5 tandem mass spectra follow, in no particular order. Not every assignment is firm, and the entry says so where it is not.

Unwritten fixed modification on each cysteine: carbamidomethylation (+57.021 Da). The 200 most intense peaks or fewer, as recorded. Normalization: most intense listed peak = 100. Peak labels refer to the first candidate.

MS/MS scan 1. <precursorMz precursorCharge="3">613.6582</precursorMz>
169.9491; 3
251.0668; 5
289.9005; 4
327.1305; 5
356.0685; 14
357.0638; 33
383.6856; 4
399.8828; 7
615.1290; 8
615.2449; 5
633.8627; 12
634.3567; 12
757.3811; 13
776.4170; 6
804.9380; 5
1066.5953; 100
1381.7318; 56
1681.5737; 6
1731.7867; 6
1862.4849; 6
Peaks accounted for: nothing assigned
Best hit: no peptide assigned

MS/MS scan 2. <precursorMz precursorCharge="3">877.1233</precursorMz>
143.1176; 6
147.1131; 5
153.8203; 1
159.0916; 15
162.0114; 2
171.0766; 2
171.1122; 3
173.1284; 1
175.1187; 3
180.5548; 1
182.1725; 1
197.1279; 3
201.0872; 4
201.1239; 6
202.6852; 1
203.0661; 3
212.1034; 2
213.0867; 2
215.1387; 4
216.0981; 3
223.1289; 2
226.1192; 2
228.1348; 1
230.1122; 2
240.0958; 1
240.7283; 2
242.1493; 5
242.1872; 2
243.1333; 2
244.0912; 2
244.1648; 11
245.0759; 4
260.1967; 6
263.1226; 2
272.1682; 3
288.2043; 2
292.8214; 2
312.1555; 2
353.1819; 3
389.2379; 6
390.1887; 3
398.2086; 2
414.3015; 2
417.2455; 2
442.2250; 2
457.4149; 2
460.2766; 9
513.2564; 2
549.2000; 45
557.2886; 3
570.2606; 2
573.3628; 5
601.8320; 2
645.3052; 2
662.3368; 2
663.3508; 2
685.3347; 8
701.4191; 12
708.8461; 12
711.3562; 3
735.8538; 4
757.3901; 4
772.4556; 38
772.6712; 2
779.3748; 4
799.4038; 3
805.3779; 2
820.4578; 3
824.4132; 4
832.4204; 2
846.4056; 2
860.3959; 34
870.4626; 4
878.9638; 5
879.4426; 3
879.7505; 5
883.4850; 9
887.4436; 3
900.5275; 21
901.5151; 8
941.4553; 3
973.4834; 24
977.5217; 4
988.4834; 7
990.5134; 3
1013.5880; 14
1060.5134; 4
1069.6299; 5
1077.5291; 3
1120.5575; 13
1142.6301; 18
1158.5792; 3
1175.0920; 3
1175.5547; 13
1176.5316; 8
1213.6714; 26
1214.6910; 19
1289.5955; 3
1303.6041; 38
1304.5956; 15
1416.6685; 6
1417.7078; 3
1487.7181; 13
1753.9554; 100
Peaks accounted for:
| m/z | ion |
|---|---|
| 147.1131 | y1+ |
| 260.1967 | y2+ |
| 389.2379 | y3+ |
| 460.2766 | y4+ |
| 573.3628 | y5+ |
| 701.4191 | y6+ |
| 772.4556 | y7+ |
| 900.5275 | y8+ |
| 1013.5880 | y9+ |
| 1142.6301 | y10+ |
| 1213.6714 | y11+ |
| 557.2886 | b5+ |
| 860.3959 | b8+ |
| 973.4834 | b9+ |
| 1060.5134 | b10+ |
| 1175.5547 | b11+ |
| 1303.6041 | b12+ |
| 1416.6685 | b13+ |
| 708.8461 | b13++ |
| 1487.7181 | b14+ |
| 242.1872 | y2-H2O+ |
| 883.4850 | y8-NH3+ |
| 735.8538 | b14-NH3++ |
| 173.1284 | int LS-CO |
| 201.0872 | int AE |
| 201.1239 | int LS |
| 203.0661 | int DS |
| 215.1387 | int LE-CO |
| 216.0981 | int DQ-CO |
| 242.1493 | int QI |
| 243.1333 | int LE |
| 244.0912 | int DQ |
Best hit: K[Methyl]LEGDSTDLSDQIAELQAQIAELK
Posterior probability: 0.85
Monoisotopic mass: 2628.3494 Da; Share of listed intensity explained: 46%; Residues the ladder does not order: K1-D5, S6-D8

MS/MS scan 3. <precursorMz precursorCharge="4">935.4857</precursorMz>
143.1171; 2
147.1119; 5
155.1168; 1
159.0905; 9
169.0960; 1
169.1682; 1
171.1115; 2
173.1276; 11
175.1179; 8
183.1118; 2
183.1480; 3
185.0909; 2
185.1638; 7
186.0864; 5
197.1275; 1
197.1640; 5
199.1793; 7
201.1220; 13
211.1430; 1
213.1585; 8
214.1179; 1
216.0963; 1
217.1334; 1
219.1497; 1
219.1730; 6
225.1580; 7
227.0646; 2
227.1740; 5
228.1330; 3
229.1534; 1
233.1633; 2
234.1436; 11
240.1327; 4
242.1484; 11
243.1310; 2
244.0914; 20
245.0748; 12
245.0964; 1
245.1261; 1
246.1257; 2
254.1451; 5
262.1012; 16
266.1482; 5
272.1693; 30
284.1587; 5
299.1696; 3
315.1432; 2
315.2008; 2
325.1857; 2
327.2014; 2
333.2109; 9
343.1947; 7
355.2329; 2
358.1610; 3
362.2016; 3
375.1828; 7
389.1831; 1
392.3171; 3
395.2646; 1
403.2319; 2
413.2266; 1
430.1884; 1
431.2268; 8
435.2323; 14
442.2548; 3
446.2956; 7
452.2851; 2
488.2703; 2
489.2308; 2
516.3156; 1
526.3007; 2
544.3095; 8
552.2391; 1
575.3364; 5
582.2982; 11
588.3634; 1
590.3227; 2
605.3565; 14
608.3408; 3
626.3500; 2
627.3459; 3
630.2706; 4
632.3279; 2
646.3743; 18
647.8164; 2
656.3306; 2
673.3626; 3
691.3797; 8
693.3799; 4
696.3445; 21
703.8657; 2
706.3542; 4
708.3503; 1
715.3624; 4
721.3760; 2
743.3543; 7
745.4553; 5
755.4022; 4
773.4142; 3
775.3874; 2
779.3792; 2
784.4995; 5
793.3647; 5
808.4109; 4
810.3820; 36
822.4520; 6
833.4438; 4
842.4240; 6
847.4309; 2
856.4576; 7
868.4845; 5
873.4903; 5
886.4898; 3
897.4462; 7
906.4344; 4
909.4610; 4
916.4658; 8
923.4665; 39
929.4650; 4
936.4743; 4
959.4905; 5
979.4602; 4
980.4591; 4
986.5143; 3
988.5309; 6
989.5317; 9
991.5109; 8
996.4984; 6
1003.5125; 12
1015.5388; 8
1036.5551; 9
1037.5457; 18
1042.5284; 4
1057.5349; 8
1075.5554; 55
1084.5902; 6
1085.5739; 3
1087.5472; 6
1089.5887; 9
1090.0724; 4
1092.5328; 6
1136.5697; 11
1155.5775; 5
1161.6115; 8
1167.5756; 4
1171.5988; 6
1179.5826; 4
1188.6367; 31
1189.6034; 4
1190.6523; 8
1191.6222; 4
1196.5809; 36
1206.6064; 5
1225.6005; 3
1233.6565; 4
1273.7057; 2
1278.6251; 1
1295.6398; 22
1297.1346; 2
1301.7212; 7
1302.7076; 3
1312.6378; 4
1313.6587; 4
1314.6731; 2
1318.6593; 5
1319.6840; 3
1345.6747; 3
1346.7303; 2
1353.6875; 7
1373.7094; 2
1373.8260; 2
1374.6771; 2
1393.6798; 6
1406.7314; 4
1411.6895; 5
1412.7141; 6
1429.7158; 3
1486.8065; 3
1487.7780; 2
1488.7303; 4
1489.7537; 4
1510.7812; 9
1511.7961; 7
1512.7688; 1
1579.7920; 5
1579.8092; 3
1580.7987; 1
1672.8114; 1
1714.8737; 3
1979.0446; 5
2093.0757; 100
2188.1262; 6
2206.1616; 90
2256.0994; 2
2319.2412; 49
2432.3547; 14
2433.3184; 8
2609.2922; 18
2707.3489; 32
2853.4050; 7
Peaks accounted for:
| m/z | ion |
|---|---|
| 175.1179 | y1+ |
| 272.1693 | y2+ |
| 435.2323 | y3+ |
| 582.2982 | y4+ |
| 696.3445 | y5+ |
| 810.3820 | y6+ |
| 923.4665 | y7+ |
| 1036.5551 | y8+ |
| 1196.5809 | y9+ |
| 1295.6398 | y10+ |
| 1155.5775 | y20++ |
| 2609.2922 | y23+ |
| 1353.6875 | y24++ |
| 2853.4050 | y25+ |
| 201.1220 | b2+ |
| 343.1947 | b4+ |
| 626.3500 | b7+ |
| 773.4142 | b8+ |
| 886.4898 | b9+ |
| 1429.7158 | b14+ |
| 793.3647 | y6-NH3+ |
| 906.4344 | y7-NH3+ |
| 1278.6251 | y10-NH3+ |
| 183.1118 | b2-H2O+ |
| 254.1451 | b3-H2O+ |
| 325.1857 | b4-H2O+ |
| 608.3408 | b7-H2O+ |
| 755.4022 | b8-H2O+ |
| 868.4845 | b9-H2O+ |
| 173.1276 | a2+ |
| 315.2008 | a4+ |
| 240.1327 | int AAP |
| 242.1484 | int VAA |
| 266.1482 | int PSV-H2O |
| 284.1587 | int PSV |
| 431.2268 | int PSVF |
| 544.3095 | int PSVFI |
| 691.3797 | int PSVFIF |
Best hit: TVAAPSVFIFPPSDEQLK[Methyl]SGTASVVCLLNNFYPR
Posterior probability: 0.30
Alternative assignments: TVAAPSVFIFPPSDE[Methyl]QLKSGTASVVCLLNNFYPR (prob. 0.05)

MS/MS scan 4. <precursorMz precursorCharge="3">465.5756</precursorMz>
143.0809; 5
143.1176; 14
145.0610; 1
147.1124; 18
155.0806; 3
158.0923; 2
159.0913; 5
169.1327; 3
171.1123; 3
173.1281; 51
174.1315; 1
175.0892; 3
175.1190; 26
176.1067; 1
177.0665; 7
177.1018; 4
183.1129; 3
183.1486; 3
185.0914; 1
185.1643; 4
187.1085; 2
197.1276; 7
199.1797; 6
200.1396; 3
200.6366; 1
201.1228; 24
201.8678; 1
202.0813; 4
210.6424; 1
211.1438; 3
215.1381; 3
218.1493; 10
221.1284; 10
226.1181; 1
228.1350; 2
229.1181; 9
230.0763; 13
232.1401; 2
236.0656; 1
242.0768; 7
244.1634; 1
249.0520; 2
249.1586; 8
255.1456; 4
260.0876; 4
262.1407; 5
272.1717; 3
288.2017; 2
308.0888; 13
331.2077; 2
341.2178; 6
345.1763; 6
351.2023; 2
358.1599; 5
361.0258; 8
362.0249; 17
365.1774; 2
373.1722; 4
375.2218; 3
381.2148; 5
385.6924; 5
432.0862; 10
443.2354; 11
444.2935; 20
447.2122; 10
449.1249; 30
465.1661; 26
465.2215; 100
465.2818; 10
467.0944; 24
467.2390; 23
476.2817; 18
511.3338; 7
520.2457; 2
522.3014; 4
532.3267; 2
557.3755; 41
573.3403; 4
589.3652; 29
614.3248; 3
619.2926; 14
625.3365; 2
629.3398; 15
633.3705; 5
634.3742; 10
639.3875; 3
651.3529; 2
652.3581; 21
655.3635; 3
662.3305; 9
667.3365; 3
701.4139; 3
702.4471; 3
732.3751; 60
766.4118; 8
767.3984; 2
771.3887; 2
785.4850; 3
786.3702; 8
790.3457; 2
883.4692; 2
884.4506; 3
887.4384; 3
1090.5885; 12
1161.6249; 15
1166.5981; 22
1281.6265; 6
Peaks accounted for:
| m/z | ion |
|---|---|
| 147.1124 | y1+ |
| 218.1493 | y2+ |
| 381.2148 | y3+ |
| 625.3365 | y5+ |
| 887.4384 | y7+ |
| 1166.5981 | y9+ |
| 1281.6265 | y10+ |
| 229.1181 | b2+ |
| 385.6924 | b6++ |
| 883.4692 | b7+ |
| 200.1396 | y2-H2O+ |
| 201.1228 | a2+ |
Best hit: LDHK[Methyl]FDLMYAK
Posterior probability: 0.35

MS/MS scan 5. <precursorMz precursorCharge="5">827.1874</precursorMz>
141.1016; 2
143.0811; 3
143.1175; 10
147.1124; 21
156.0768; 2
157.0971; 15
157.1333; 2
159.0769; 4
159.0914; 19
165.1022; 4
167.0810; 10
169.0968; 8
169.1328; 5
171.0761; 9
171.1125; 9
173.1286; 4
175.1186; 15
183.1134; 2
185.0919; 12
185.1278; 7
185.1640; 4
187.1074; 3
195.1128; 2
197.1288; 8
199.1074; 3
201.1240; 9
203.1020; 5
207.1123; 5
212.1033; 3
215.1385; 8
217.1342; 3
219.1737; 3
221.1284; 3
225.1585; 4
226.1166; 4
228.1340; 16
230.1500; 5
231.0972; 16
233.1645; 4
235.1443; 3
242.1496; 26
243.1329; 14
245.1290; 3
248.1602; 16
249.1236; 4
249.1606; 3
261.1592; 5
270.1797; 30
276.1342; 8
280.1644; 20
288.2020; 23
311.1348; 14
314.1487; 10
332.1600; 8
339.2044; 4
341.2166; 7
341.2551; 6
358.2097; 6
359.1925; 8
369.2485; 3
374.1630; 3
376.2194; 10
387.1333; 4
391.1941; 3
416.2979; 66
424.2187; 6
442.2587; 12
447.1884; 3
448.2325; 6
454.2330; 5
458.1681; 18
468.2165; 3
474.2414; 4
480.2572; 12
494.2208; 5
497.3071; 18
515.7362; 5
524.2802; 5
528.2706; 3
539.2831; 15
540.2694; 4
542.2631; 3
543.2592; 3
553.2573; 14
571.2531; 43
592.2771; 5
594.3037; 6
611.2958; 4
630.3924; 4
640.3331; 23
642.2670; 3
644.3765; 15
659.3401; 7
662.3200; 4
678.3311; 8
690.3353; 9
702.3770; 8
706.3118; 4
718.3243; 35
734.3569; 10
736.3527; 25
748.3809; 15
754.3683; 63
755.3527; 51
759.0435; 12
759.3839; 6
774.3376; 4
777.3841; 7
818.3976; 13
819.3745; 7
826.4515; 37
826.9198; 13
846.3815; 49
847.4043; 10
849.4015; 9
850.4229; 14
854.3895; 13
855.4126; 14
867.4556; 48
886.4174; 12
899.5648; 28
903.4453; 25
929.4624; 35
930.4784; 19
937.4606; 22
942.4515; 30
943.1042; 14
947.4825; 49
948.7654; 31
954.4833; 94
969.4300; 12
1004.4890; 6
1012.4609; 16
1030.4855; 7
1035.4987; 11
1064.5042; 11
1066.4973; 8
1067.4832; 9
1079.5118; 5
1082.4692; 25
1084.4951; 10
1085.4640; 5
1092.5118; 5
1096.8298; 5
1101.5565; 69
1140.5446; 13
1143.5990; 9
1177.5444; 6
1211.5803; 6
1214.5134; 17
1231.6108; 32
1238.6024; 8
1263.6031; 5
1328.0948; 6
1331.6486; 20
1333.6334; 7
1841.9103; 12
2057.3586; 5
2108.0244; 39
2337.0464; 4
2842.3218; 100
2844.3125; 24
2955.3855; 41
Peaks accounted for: nothing assigned
Best hit: none found

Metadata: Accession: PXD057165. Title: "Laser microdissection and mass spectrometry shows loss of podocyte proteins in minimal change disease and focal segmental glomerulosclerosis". This sample is of Homo sapiens origin. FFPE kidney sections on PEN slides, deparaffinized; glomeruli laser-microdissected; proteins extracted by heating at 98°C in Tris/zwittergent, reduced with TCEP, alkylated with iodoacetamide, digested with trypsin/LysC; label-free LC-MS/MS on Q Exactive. For digestion, trypsin was used. Acquisition instrument: Q Exactive.